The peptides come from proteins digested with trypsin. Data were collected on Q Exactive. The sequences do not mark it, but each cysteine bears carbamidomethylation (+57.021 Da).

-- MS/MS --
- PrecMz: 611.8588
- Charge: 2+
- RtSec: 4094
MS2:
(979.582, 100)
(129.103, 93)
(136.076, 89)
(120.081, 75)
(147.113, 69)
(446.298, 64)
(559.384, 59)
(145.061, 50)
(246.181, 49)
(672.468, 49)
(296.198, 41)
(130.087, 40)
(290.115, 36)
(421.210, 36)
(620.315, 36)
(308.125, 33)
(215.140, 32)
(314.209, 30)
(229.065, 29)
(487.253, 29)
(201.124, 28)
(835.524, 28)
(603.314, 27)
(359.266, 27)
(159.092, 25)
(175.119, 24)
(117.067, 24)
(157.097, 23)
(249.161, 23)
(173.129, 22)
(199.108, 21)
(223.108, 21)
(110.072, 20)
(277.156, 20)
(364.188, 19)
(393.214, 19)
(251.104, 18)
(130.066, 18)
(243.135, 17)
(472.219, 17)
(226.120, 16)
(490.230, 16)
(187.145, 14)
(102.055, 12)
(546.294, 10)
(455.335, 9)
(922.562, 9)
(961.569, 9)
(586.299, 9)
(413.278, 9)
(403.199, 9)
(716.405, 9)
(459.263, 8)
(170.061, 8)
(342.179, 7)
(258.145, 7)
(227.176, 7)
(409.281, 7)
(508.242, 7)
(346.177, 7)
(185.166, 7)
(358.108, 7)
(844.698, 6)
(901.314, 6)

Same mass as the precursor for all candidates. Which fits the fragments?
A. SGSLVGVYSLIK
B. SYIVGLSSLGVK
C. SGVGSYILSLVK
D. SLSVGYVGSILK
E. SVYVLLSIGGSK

Candidate C. In terms of matched b and y ions, the counts are 2 for A, 4 for B, 10 for C, 2 for D and 1 for E.

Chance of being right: 0.99
Annotation:
a2	117.067
y1-H2O	129.103
y1-NH3	130.087
imm. Y	136.076
b2	145.061
y1	147.113
internal-GV	157.097
internal-LS-CO	173.129
internal-LS	201.124
internal-SY-CO	223.108
b3-H2O	226.120
internal-IL	227.176
y2	246.181
internal-YI-CO	249.161
internal-SY	251.104
internal-YI	277.156
internal-GSY-H2O	290.115
internal-ILS-H2O	296.198
internal-GSY	308.125
internal-ILS	314.209
internal-SYI-H2O	346.177
y3	359.266
internal-SYI	364.188
internal-LSLV	413.278
internal-GSYI	421.210
y4	446.298
y5	559.384
y6	672.468
y7	835.524
y8	922.562
y9-H2O	961.569
y9	979.582